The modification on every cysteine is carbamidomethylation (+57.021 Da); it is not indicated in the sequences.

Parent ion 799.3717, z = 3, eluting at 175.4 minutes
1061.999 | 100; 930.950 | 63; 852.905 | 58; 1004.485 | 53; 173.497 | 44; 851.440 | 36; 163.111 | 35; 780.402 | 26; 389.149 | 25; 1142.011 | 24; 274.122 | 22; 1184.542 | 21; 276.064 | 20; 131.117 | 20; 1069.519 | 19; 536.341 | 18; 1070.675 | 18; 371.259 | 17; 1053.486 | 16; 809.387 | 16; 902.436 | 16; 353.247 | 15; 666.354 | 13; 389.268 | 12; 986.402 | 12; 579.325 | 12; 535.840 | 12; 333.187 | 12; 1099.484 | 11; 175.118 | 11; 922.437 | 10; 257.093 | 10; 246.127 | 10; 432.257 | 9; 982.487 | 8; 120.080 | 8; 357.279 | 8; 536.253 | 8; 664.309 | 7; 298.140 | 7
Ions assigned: no ion series assigned
Candidate: no reliable match

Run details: The sample analysed here came from Mus musculus. Digestion: trypsin. The measurements used Orbitrap Fusion Lumos as the mass spectrometer and HCD for fragmentation.